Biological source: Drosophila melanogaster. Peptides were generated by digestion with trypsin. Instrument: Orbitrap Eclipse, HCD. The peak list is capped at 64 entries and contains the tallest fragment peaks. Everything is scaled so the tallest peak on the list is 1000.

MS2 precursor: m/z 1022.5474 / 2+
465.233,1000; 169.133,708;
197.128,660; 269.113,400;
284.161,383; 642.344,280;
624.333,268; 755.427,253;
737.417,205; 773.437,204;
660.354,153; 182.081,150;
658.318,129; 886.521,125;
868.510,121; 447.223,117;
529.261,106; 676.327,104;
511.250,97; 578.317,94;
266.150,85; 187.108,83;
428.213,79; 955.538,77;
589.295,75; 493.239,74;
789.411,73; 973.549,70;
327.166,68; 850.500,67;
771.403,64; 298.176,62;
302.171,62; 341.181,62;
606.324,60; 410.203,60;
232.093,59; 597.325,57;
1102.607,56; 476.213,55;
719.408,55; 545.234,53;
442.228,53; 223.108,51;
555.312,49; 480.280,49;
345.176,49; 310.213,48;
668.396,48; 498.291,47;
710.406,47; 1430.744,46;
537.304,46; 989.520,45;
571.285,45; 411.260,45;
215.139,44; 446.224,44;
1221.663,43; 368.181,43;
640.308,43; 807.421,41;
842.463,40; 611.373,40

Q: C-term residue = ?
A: Y, that is, tyrosine.

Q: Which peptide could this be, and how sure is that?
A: SGSLTTLLLSFTGTSLPVSY - 0.99

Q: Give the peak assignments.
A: {"182.081": "y1 +Y", "269.113": "y2 +S", "368.181": "y3 +V", "465.233": "y4 +P", "578.317": "y5 +L", "232.093": "b3 +SGS", "345.176": "b4 +L", "446.224": "b5 +T", "660.354": "b7 +TL", "773.437": "b8 +L", "886.521": "b9 +L", "973.549": "b10 +S", "1221.663": "b12 +FT", "447.223": "y4-H2O", "327.166": "b4-H2O", "428.213": "b5-H2O", "529.261": "b6-H2O", "642.344": "b7-H2O", "755.427": "b8-H2O", "868.510": "b9-H2O", "955.538": "b10-H2O", "1102.607": "b11-H2O", "169.133": "int(PV-CO)", "187.108": "int(VS)", "197.128": "int(PV)", "215.139": "int(LT)", "266.150": "int(PVS-H2O)", "284.161": "int(PVS)", "298.176": "int(SLP)", "302.171": "int(SLT)", "310.213": "int(LPV)"}

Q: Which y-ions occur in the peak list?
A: y1, y2, y3, y4 and y5.

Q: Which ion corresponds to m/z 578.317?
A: At m/z 578.317: y5, corresponding to the last 5 residues (LPVSY), charge 1+.

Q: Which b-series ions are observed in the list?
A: b3, b4, b5, b7, b8, b9, b10 and b12.

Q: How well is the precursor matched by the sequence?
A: The m/z calculates to 1022.5461, so the error is +1.3 ppm.